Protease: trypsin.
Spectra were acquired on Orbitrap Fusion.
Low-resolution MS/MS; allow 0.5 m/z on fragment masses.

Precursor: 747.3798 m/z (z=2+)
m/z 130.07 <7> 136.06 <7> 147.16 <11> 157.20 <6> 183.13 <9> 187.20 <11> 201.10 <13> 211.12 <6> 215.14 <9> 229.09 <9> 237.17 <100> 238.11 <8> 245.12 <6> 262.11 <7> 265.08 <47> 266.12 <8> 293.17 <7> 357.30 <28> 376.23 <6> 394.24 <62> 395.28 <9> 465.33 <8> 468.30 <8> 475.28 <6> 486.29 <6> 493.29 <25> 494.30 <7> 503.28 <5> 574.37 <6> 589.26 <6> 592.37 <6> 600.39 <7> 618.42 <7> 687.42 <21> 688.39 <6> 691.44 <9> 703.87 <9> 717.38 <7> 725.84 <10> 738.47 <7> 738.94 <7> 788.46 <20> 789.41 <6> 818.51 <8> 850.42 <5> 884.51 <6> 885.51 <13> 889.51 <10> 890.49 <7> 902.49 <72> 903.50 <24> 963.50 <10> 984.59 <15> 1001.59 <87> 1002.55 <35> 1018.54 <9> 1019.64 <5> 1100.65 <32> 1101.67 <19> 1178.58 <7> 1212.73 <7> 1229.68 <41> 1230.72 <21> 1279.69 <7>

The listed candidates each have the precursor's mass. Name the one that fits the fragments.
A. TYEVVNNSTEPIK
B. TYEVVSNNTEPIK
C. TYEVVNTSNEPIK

Candidate C: TYEVVNTSNEPIK. The counts of b and y ions that match are 12 for A, 11 for B and 14 for C.

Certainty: 0.99
Peak annotations: y1-NH3 = 130.07, immonium Y = 136.06, y1 = 147.16, a2 = 237.17, b2 = 265.08, y3 = 357.30, b3-H2O = 376.23, b3 = 394.24, b3 M+1 = 395.28, a4 = 465.33, y4-H2O = 468.30, b4-H2O = 475.28, y4 = 486.29, b4 = 493.29, b4 M+1 = 494.30, b5-H2O = 574.37, b5 = 592.37, y5 = 600.39, y6 = 687.42, precursor-H2O²⁺ = 738.47, y7 = 788.46, y8-H2O = 884.51, y8-NH3 = 885.51, y8 = 902.49, y8 M+1 = 903.50, y9-NH3 = 984.59, y9 = 1001.59, y9 M+1 = 1002.55, y10 = 1100.65, y10 M+1 = 1101.67, y11-NH3 = 1212.73, y11 = 1229.68, y11 M+1 = 1230.72